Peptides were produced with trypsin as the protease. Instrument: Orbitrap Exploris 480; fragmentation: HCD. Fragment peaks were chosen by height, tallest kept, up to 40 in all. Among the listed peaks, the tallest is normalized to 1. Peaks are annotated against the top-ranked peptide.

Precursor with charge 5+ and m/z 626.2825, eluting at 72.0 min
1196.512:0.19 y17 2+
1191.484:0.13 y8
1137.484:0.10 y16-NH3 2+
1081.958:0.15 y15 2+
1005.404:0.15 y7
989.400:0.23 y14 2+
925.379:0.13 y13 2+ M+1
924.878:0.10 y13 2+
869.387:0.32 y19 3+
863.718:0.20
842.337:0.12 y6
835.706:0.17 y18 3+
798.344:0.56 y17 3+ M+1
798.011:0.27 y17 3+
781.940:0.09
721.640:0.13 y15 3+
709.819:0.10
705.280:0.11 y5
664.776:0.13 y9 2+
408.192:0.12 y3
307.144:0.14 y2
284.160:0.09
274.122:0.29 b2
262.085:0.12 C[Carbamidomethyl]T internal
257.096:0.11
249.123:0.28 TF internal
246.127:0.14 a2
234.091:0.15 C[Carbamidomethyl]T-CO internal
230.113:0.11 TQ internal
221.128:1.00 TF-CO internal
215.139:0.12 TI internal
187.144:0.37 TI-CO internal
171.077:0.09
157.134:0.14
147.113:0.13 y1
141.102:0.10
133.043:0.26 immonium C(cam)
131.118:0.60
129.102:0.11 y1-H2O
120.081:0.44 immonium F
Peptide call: LC[Carbamidomethyl]TFTITQK[Carbamidomethyl]EFMNQHWYHC[Carbamidomethyl]HTC[Carbamidomethyl]K - 80%; alternatively LC[Carbamidomethyl]TFTITQKE[Carbamidomethyl]FMNQHWYHC[Carbamidomethyl]HTC[Carbamidomethyl]K - 10%
The fragments leave the site open.
Precursor neutral mass: 3126.376 Da